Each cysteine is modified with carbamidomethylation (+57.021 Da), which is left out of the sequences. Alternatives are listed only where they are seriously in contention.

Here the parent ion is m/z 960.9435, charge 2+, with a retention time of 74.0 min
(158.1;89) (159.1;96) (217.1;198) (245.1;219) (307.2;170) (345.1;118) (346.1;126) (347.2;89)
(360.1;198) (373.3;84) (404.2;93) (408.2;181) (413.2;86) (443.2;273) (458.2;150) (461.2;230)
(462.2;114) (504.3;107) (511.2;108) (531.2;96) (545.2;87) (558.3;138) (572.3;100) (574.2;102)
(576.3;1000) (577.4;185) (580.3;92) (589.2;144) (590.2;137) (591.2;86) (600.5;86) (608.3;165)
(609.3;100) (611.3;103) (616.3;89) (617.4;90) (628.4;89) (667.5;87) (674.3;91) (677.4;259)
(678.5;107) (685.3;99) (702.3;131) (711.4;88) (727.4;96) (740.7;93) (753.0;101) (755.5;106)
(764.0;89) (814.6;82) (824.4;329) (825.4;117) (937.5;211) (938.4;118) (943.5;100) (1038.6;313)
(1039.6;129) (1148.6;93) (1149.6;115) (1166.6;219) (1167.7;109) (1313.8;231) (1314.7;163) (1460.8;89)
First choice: DEDTFFQTIFTPATCK, probability 0.99
Formula: C86H125N19O29S | Mass error: +5.9 ppm | Intensity explained: 61% | From protein: Uncharacterized protein (Tb07.27E10.570, Q57ZG1) | Position in protein: 1047-1062 | Protein's organism: Trypanosoma brucei | Residues the ladder does not order: D1-E2, P12-A13, C15-K16
Explained peaks: y5 at 576.3, y7 at 824.4, y9 at 1038.6, b4-H2O at 443.2, y6 at 677.4, y11 at 1313.8, b4 at 461.2, b2 at 245.1, y10 at 1166.6, y8 at 937.5, a2 at 217.1, b3 at 360.1, y5 isotope at 577.4, y3 at 408.2, y2 at 307.2, b5 at 608.3, y11 isotope at 1314.7, y5-H2O at 558.3, y9 isotope at 1039.6, y8 isotope at 938.4, y7 isotope at 825.4, y10-NH3 at 1149.6, y10 isotope at 1167.7, y6 isotope at 678.5, a6 at 727.4, y10-H2O at 1148.6, a5 at 580.3, y12 at 1460.8

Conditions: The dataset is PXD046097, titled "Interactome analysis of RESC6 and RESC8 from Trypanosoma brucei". Sample: Trypanosoma brucei. Experimental condition: strain: procyclic form 29-13; material: mitochondrial extract; extract: streptavidin pulldown of biotinylated proteins; genotype: RESC6-TurboID, RESC14 RNAi. Digestion of the proteins employed trypsin. These are HCD spectra acquired on Orbitrap Fusion Lumos. Fragment masses are of low resolution, good to about 0.5 m/z.